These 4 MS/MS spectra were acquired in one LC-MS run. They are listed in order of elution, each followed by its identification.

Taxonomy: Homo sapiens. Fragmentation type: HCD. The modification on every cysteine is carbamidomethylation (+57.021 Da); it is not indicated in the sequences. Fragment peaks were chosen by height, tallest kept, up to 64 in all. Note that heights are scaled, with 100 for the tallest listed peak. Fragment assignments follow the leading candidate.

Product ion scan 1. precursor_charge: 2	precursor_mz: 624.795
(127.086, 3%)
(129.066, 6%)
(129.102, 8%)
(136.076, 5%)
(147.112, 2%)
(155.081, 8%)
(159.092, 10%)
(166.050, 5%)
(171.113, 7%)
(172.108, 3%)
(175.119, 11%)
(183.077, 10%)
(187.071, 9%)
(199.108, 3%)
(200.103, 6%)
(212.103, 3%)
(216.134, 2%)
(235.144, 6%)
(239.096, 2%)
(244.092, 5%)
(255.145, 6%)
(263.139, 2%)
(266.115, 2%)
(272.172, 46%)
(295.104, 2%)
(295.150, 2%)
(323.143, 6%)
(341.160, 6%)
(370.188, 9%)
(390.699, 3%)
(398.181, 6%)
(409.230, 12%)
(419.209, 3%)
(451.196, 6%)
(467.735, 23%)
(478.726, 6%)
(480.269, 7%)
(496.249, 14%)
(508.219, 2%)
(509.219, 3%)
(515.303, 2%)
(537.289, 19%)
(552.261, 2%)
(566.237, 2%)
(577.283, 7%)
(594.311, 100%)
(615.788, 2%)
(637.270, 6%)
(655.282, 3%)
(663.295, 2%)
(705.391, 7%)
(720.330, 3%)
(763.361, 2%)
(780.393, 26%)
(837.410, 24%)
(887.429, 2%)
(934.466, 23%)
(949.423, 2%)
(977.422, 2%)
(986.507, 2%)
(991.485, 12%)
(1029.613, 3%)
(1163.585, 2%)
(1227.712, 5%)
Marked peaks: 175.119 (y1), 272.172 (y2), 409.230 (y3), 480.269 (y4), 537.289 (y5), 594.311 (y6), 780.393 (y7), 390.699 (y7++), 837.410 (y8), 419.209 (y8++), 934.466 (y9), 467.735 (y9++), 991.485 (y10), 496.249 (y10++), 129.066 (b2), 655.282 (b7), 977.422 (b11), 255.145 (y2-NH3), 577.283 (y6-NH3), 763.361 (y7-NH3), 451.196 (b6-H2O), 637.270 (b7-H2O), 949.423 (a11), 615.788 (prec-H2O++), 127.086 (internal GP-CO), 155.081 (internal GP), 187.071 (internal GE), 212.103 (internal GPG), 244.092 (internal GEG), 341.160 (internal PGW), 398.181 (internal GPGW), 159.092 (W immonium)
Match: AGEGPGWGGAHPR (very strong)
Theoretical neutral mass: 1247.5796 Da; From protein: Valine--tRNA ligase (VARS1, P26640)

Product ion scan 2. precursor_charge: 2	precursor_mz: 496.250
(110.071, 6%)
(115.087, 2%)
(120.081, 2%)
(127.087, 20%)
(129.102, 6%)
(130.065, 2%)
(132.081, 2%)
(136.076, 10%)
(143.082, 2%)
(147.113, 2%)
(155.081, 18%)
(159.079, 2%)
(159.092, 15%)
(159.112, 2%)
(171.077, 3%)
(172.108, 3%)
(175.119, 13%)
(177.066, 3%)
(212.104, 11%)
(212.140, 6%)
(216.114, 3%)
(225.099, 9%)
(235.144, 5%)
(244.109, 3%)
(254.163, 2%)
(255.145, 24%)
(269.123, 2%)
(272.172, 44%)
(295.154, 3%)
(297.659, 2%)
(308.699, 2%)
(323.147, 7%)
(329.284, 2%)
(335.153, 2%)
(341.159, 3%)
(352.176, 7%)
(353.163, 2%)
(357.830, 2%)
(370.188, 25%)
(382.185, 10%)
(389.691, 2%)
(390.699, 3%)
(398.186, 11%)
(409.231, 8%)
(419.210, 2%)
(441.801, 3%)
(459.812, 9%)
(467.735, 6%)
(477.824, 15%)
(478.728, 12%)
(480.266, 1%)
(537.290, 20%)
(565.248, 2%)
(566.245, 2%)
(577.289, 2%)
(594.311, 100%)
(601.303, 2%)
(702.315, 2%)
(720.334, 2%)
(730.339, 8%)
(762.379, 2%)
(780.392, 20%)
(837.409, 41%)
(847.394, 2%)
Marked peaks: 175.119 (y1), 272.172 (y2), 409.231 (y3), 480.266 (y4), 537.290 (y5), 594.311 (y6), 297.659 (y6++), 780.392 (y7), 390.699 (y7++), 837.409 (y8), 419.210 (y8++), 467.735 (y9++), 155.081 (b2), 212.104 (b3), 398.186 (b4), 254.163 (y2-H2O), 255.145 (y2-NH3), 577.289 (y6-NH3), 382.185 (y7-NH3++), 565.248 (b7-H2O), 702.315 (b8-H2O), 127.087 (a2), 370.188 (a4), 216.114 (internal GW-CO), 244.109 (internal GW), 323.147 (internal GGAH), 341.159 (internal PGW), 110.071 (H immonium), 159.092 (W immonium)
Match: GPGWGGAHPR (strong)
Theoretical neutral mass: 990.4784 Da; From protein: Valine--tRNA ligase (VARS1, P26640)

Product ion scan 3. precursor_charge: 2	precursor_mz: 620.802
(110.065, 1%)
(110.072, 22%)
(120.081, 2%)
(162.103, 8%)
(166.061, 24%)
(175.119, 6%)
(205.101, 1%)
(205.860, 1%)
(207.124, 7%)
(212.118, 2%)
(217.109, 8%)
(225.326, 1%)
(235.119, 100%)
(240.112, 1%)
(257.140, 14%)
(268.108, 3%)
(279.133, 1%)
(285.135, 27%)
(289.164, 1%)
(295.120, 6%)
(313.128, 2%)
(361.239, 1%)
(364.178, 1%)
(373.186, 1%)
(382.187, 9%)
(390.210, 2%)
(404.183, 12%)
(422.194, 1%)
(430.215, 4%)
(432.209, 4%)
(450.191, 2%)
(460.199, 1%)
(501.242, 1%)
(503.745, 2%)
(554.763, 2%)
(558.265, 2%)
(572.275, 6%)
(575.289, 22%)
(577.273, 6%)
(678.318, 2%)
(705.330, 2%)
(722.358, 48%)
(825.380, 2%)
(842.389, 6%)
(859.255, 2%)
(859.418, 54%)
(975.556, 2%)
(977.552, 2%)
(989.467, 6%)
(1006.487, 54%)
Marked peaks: 175.119 (y1), 289.164 (y2), 390.210 (y3), 575.289 (y5), 722.358 (y6), 859.418 (y7), 430.215 (y7++), 1006.487 (y8), 503.745 (y8++), 572.275 (y9++), 235.119 (b2), 382.187 (b3), 373.186 (y3-NH3), 558.265 (y5-NH3), 842.389 (y7-NH3), 989.467 (y8-NH3), 217.109 (b2-H2O), 364.178 (b3-H2O), 705.330 (b6-H2O), 207.124 (a2), 257.140 (internal HF-CO), 285.135 (internal HF), 422.194 (internal HFH), 110.072 (H immonium), 120.081 (F immonium)
Match: PHFHFGQTNR (very strong)
Theoretical neutral mass: 1239.5897 Da; From protein: Elongation factor 1-gamma (EEF1G, P26641)

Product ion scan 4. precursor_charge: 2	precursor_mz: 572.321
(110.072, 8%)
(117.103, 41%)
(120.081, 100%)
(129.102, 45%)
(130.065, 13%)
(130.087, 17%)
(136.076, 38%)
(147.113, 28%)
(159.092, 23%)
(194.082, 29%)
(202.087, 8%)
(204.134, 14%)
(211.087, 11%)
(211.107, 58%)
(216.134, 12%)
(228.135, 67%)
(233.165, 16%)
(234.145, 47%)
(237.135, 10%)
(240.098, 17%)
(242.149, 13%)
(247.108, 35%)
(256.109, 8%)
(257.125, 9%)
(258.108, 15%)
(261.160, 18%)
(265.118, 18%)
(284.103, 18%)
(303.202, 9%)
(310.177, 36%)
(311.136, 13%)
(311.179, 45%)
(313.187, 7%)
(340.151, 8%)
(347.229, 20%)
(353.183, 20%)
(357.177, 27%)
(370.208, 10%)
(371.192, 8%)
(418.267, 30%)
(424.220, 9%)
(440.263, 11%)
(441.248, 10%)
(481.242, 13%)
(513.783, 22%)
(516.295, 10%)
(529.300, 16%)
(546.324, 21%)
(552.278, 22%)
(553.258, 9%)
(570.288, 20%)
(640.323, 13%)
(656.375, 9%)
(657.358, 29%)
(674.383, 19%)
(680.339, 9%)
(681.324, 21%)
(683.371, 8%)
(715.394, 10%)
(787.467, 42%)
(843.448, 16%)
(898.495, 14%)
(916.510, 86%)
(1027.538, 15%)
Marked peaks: 147.113 (y1), 234.145 (y2), 347.229 (y3), 418.267 (y4), 546.324 (y5), 674.383 (y6), 787.467 (y7), 916.510 (y8), 228.135 (b2), 357.177 (b3), 129.102 (y1-H2O), 130.087 (y1-NH3), 216.134 (y2-H2O), 529.300 (y5-NH3), 656.375 (y6-H2O), 657.358 (y6-NH3), 898.495 (y8-H2O), 1027.538 (y9-NH3), 513.783 (y9-H2O++), 211.107 (b2-NH3), 340.151 (b3-NH3), 240.098 (internal QE-H2O), 242.149 (internal LQ), 257.125 (internal QQ), 258.108 (internal QE), 313.187 (internal QAI), 353.183 (internal QEL-H2O), 370.208 (internal LQQ), 371.192 (internal QEL), 441.248 (internal LQQA)
Match: VQELQQAISK (very strong)
Theoretical neutral mass: 1142.6295 Da; From protein: Elongation factor 1-delta (EEF1D, P29692)